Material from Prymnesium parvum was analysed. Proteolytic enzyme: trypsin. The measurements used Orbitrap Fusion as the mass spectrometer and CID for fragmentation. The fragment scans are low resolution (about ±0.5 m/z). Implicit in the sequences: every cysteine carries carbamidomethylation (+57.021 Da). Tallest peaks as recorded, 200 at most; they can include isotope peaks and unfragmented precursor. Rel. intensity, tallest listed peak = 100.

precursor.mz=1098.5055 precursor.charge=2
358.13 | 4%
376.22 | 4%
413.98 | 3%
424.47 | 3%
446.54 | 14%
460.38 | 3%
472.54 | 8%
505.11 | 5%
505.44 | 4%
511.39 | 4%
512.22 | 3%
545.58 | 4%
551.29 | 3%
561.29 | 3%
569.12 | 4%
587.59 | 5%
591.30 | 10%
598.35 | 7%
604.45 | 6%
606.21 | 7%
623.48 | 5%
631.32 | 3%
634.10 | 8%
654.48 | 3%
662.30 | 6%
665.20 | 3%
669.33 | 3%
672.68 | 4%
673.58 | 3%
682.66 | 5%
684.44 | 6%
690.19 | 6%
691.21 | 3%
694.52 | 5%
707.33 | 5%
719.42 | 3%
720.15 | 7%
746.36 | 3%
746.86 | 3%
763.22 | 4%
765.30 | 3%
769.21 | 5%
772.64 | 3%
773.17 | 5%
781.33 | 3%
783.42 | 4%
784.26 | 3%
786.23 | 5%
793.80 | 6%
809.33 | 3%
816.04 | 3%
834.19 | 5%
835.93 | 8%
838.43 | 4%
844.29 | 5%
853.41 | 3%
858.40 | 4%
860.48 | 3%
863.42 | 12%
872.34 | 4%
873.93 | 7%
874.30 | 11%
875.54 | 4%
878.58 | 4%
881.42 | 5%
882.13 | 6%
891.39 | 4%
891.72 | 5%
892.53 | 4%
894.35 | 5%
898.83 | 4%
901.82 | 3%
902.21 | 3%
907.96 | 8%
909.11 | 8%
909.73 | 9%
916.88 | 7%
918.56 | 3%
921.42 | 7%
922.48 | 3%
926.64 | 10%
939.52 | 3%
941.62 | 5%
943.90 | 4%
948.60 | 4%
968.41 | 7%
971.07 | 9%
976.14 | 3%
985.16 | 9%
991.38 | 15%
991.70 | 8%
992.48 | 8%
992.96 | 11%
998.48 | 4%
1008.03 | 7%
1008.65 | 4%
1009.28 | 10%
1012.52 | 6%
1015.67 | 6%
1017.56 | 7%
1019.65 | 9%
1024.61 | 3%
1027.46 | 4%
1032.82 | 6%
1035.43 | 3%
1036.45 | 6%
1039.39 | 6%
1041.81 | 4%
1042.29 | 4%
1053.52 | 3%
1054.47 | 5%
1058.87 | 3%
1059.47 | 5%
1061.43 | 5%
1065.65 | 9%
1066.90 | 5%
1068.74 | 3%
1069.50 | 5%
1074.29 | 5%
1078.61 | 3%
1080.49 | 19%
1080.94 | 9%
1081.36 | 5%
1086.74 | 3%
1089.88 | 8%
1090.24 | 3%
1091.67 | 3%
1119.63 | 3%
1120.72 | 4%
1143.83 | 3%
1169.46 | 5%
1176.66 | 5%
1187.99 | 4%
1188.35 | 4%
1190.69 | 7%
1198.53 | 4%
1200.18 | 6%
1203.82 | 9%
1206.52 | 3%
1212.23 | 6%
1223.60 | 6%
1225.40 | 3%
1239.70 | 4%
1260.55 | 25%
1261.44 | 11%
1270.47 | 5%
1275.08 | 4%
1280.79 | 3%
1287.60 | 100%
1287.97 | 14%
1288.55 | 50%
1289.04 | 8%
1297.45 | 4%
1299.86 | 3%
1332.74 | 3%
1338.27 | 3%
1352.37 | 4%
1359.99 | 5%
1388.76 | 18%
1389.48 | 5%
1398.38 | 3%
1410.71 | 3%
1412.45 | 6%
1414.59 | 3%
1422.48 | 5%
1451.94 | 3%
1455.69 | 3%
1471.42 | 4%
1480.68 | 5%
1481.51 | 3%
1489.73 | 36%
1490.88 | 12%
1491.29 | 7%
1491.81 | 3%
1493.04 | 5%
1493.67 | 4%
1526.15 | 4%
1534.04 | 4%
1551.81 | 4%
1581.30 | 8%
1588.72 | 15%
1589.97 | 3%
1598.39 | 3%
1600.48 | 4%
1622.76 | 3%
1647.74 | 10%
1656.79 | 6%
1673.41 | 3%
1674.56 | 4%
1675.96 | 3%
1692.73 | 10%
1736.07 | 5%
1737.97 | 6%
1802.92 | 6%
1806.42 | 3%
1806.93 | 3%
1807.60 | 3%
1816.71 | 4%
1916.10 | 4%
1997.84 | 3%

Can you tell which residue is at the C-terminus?
Arginine, written R.

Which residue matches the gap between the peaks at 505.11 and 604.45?
Observed difference: 99.34. Matching residue: valine (V). Residue mass: 99.07.

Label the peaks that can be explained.
y13 = 1287.60, y15 = 1489.73, y14 = 1388.76, y10 = 991.38, y16 = 1588.72, y15 isotope = 1490.88, y8 = 863.42, b5-NH3 = 591.30, b8 = 909.73, y6 = 604.45, b17-H2O = 1802.92, b6 = 707.33, a8 = 881.42, b10-H2O = 1059.47, y5 = 505.11, y4 = 376.22, b8-H2O = 891.39, b14 = 1493.67, y11 = 1119.63

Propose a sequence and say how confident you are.
- QATCFVTTPAQGACVVEGGSR	very strong

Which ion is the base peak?
m/z 1287.60 is y13: the last 13 residues (PAQGACVVEGGSR), charge 1+.

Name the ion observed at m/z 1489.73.
What appears at m/z 1489.73 is y15, namely the last 15 residues (TTPAQGACVVEGGSR), charge 1+.

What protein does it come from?
Galactokinase (AB1Y20_021964, A0AB34JGH7), residues 373 to 393.